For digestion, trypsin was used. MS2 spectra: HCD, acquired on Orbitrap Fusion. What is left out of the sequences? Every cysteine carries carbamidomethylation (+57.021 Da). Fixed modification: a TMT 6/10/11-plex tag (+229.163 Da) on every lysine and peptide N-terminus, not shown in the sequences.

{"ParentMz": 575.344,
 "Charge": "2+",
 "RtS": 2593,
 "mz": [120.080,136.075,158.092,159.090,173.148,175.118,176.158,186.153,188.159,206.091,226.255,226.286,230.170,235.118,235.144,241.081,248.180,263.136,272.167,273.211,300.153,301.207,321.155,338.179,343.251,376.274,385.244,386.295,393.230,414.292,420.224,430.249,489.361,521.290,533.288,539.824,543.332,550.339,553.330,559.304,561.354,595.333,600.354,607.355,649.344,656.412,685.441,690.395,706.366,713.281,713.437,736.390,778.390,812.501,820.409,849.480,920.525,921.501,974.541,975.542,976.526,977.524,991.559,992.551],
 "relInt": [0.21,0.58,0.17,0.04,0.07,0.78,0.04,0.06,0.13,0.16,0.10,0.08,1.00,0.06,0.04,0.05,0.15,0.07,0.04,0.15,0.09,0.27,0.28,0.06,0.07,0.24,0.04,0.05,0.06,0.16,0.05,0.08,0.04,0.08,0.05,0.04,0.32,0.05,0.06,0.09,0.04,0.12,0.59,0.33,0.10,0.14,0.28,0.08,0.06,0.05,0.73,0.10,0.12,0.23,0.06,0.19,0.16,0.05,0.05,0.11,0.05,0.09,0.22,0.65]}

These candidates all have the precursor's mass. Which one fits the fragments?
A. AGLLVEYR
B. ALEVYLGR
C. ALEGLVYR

Final answer: C, ALEGLVYR. Ion matches (b and y): 5 for A, 7 for B and 12 for C.

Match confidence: secure, 99%
Matched peaks: 136.075 is immonium Y | 158.092 is y1-NH3 | 175.118 is y1 | 230.170 is tag ion | 235.144 is int(VY-CO) | 263.136 is int(VY) | 273.211 is a1 | 300.153 is int(LEG) | 301.207 is b1 | 321.155 is y2-NH3 | 338.179 is y2 | 386.295 is a2 | 414.292 is b2 | 420.224 is y3-NH3 | 543.332 is b3 | 550.339 is y4 | 600.354 is b4 | 607.355 is y5 | 685.441 is a5 | 713.437 is b5 | 736.390 is y6 | 812.501 is b6 | 849.480 is y7